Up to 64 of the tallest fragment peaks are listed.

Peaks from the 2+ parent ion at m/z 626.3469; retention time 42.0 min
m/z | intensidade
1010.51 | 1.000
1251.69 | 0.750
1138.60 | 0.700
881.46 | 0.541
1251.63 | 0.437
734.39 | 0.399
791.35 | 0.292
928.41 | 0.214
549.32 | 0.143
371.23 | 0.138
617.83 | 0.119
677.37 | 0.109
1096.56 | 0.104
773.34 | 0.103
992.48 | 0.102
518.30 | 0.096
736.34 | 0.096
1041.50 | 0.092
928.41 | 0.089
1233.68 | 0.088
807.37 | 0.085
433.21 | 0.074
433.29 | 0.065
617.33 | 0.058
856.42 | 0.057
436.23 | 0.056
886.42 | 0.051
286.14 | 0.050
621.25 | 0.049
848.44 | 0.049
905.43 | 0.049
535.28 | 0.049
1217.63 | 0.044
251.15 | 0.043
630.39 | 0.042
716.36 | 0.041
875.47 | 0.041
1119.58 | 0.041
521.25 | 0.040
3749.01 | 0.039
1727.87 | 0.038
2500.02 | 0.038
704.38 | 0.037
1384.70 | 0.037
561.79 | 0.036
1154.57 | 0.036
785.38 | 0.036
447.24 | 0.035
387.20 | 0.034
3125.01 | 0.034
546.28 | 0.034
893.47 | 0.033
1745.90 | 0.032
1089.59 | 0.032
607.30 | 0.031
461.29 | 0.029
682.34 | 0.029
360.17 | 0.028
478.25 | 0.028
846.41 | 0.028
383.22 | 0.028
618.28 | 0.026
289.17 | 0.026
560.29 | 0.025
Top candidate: IKEFGQLFNR
Estimated probability: 99%
Other contenders: none found
Calculated monoisotopic mass: 1250.6772 Da; Bonds covered: 8 of 9; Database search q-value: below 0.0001; Measured neutral mass: 1250.679 Da
Fragment assignments: y2 289.17, b3 371.23, y3 436.23, b4 518.30, y4 549.32, prec-NH3++ 617.83, y5 677.37, y6 734.39, y7 881.46, y8-H2O 992.48, y8 1010.51, y9 1138.60, prec 1251.69

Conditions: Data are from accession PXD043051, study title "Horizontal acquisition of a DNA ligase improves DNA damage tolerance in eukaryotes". The sample was prepared from Adineta vaga. Sample details: material: whole animal soluble protein extract. Proteolysis: trypsin. The measurements were made on timsTOF Pro.